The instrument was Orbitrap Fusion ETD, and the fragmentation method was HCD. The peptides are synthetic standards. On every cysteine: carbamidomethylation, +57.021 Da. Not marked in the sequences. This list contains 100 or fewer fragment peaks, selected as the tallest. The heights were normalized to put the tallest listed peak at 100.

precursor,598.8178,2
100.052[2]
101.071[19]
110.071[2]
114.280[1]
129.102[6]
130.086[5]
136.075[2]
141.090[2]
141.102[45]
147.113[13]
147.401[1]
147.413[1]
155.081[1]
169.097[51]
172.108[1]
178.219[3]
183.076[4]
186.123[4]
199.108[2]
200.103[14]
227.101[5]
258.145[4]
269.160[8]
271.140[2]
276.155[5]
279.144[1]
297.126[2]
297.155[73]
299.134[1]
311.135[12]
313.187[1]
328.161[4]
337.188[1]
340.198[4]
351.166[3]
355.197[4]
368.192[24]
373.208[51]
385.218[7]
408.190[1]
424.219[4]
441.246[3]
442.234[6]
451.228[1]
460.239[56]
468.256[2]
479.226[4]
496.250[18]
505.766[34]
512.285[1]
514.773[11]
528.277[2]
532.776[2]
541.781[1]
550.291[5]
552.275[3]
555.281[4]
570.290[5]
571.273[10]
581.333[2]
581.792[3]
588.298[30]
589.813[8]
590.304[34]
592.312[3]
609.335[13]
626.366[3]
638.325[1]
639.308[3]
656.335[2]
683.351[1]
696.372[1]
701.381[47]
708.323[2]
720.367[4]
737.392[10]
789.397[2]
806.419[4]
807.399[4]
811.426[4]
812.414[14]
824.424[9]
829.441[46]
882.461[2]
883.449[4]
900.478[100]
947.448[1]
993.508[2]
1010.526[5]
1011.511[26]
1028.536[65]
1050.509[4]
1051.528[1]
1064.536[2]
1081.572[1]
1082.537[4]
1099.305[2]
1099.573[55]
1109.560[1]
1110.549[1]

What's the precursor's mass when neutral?
It comes to 1195.621 Da, via (m/z − 1.00728) × 2.

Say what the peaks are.
147.11 y1 +K | 276.16 y2 +E | 373.21 y3 +P | 460.24 y4 +S | 588.30 y5 +Q | 701.38 y6 +L | 829.44 y7 +Q | 900.48 y8 +A | 1028.54 y9 +Q | 514.77 y9^2+ | 1099.57 y10 +A | 550.29 y10^2+ | 169.10 b2 +PA | 297.16 b3 +Q | 368.19 b4 +A | 496.25 b5 +Q | 609.34 b6 +L | 737.39 b7 +Q | 824.42 b8 +S | 129.10 y1-H2O | 130.09 y1-NH3 | 258.15 y2-H2O | 355.20 y3-H2O | 442.23 y4-H2O | 570.29 y5-H2O | 571.27 y5-NH3 | 811.43 y7-H2O | 812.41 y7-NH3 | 882.46 y8-H2O | 883.45 y8-NH3 | 1010.53 y9-H2O | 1011.51 y9-NH3 | 505.77 y9-H2O^2+ | 1081.57 y10-H2O | 1082.54 y10-NH3 | 541.78 y10-NH3^2+ | 279.14 b3-H2O | 351.17 b4-NH3 | 479.23 b5-NH3 | 592.31 b6-NH3 | 720.37 b7-NH3 | 806.42 b8-H2O | 807.40 b8-NH3 | 141.10 a2 | 269.16 a3 | 340.20 a4 | 468.26 a5 | 581.33 a6 | 589.81 precursor-H2O^2+ | 590.30 precursor-NH3^2+ | 172.11 int(AQ-CO) | 199.11 int(PE-CO) | 200.10 int(AQ) | 227.10 int(PE) | 271.14 int(AQA) | 313.19 int(AQL) | 328.16 int(QAQ) | 441.25 int(QAQL) | 101.07 imm Q

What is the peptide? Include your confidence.
PAQAQLQSPEK
ID confidence: almost certain, 99%

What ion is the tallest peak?
m/z 900.478 is identified as y8, representing the last 8 residues (AQLQSPEK), charge 1+.

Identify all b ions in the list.
b2, b3, b4, b5, b6, b7 and b8.

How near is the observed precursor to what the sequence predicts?
The deviation from the calculated m/z of 598.8171 is +1.1 ppm.

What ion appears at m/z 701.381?
mz=701.381; ion=y6; description=the last 6 residues (LQSPEK), charge 1+